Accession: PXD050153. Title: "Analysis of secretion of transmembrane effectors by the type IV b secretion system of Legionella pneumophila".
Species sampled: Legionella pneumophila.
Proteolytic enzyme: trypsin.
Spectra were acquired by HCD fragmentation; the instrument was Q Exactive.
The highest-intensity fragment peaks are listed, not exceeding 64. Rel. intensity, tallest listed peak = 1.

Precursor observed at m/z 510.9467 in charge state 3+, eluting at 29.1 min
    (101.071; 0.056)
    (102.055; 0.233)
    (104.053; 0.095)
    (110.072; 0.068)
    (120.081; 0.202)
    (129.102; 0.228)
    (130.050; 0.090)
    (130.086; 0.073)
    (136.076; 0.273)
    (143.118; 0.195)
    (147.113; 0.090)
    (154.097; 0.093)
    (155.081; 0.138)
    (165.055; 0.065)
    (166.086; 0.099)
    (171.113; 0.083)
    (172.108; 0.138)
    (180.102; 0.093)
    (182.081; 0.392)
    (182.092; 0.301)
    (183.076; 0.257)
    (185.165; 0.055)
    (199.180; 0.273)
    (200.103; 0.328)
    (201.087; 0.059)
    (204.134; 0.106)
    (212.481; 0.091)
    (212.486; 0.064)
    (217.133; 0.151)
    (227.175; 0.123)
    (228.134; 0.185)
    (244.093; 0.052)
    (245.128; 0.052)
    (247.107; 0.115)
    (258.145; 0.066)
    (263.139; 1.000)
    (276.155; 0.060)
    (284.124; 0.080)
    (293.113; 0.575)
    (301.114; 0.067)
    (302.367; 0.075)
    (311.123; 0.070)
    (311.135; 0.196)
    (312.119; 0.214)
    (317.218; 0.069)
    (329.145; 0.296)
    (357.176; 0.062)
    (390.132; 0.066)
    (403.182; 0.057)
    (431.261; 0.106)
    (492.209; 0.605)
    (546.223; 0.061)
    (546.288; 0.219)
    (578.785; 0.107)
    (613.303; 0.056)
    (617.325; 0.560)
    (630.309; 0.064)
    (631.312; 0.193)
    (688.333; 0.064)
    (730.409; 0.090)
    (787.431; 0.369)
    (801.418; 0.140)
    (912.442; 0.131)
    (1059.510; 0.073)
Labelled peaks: y_1 +K = 147.113, y_2 +G = 204.134, y_3 +L = 317.218, y_4 +N = 431.261, y_5 +D = 546.288, y_6 +A = 617.325, y_7 +L = 730.409, y_8 +G = 787.431, b_5 = 631.312, b_7 +IG = 801.418, y_1-18 = 129.102, y_1-17 = 130.086, b_5-18 = 613.303, ADN internal = 301.114, GLAD internal = 357.176, EEM internal = 390.132, imm(E) = 102.055, imm(M) = 104.053
Proposed sequence: LKEEMIGLADNLGK, probability 99%
Modified residues: none
Bonds covered: 9 of 13
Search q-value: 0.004
Order not shown by the fragments: L1-M5